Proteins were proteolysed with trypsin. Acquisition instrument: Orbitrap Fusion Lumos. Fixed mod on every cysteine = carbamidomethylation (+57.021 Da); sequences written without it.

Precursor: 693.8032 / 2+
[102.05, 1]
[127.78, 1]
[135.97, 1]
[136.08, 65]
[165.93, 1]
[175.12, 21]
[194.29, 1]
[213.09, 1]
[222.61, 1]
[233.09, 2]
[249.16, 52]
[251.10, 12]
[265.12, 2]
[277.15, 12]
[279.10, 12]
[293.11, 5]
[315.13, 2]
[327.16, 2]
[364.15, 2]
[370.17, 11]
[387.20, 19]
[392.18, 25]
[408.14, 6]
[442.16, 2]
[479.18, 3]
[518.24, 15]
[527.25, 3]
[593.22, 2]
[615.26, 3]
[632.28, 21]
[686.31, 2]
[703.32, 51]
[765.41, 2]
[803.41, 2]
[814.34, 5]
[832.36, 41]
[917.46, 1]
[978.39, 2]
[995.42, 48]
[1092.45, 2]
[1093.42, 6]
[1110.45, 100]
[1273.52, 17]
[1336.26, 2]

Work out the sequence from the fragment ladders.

With m/z 693.8032 and charge 2+, the precursor has a neutral mass of 1385.592 Da.

y ladder, starting at 19.018 for water plus a proton, read from the C-terminus:
y1 175.12: +156.10 = R
y3 387.20: +212.08 = possibly D + P (order not shown)
y4 518.24: +131.04 = M
y5 632.28: +114.04 = N
y6 703.32: +71.04 = A
y7 832.36: +129.04 = E
y8 995.42: +163.06 = Y
y9 1110.45: +115.03 = D
y10 1273.52: +163.07 = Y
Last y ion to whole peptide (MH+): 113.08 = L/I

With a proton (1.007) as the starting point, the b ladder from the N-terminus reads:
b2 277.15: +276.14 = possibly L/I + Y (order not shown)
b3 392.18: +115.03 = D

Combined: LYDYEANM[212.08]R. These steps give only the mass of each gap. Mass does not tell L from I, so L stands for either.

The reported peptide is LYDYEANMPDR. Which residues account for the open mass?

The gap of 212.08 is PD, calculated 212.080.
Total: 1385.592 Da calculated, 1385.592 Da from the precursor.

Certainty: confident, 99%
Marked peaks: 102.05 is imm E; 136.08 is imm Y; 175.12 is y1; 213.09 is internal PD; 249.16 is a2; 251.10 is internal YD-CO; 265.12 is internal YE-CO; 277.15 is b2; 279.10 is internal YD; 293.11 is internal YE; 315.13 is internal EAN; 370.17 is y3-NH3; 387.20 is y3; 392.18 is b3; 408.14 is internal DYE; 442.16 is internal YDY; 479.18 is internal DYEA; 518.24 is y4; 615.26 is y5-NH3; 632.28 is y5; 703.32 is y6; 814.34 is y7-H2O; 832.36 is y7; 978.39 is y8-NH3; 995.42 is y8; 1092.45 is y9-H2O; 1093.42 is y9-NH3; 1110.45 is y9; 1273.52 is y10